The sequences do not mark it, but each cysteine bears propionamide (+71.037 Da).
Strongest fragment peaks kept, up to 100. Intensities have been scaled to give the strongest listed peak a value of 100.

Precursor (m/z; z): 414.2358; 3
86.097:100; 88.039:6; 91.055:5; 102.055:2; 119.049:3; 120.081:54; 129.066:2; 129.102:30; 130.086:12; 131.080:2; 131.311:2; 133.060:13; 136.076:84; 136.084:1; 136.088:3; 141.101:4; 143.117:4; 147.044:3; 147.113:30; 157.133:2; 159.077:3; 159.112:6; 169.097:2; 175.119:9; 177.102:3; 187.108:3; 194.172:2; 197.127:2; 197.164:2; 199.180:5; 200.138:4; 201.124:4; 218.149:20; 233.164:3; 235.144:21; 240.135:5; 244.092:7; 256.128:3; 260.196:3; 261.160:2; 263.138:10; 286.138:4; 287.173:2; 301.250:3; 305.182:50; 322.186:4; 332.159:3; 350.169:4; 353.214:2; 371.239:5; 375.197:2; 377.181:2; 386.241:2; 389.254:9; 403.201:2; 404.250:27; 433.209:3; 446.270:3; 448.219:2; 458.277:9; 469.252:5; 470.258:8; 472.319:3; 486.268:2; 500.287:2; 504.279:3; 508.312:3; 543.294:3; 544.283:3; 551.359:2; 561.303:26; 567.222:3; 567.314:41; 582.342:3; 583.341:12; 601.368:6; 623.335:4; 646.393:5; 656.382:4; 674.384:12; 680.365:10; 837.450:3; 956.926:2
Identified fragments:
  147.113 y1 +K
  218.149 y2 +A
  305.182 y3 +S
  404.250 y4 +V
  567.314 y5 +Y
  389.254 b3 +KFL
  504.279 b4 +D
  561.303 b5 +G
  674.384 b6 +I
  837.450 b7 +Y
  129.102 y1-H2O
  130.086 y1-NH3
  200.138 y2-H2O
  201.124 y2-NH3
  287.173 y3-H2O
  386.241 y4-H2O
  486.268 b4-H2O
  543.294 b5-H2O
  656.382 b6-H2O
  646.393 a6
  131.080 SA-CO internal
  159.077 SA internal
  159.112 VS-CO internal
  169.097 VS-H2O internal
  187.108 VS internal
  233.164 FL-CO internal
  235.144 YV-CO internal
  261.160 FL internal
  263.138 YV internal
  286.138 LDG internal
  332.159 YVS-H2O internal
  350.169 YVS internal
  433.209 FLDG internal
  86.097 L/I immonium
  88.039 D immonium
  120.081 F immonium
  136.076 Y immonium
Possible sequences:
1. KFLDGIYVSAK (0.99)
Share of listed intensity explained: 76%; Measured neutral mass: 1239.686 Da; Stretches of unproven order: K1-L3

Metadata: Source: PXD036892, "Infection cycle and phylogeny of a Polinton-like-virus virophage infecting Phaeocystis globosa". The protease used was trypsin. Fragmented by HCD.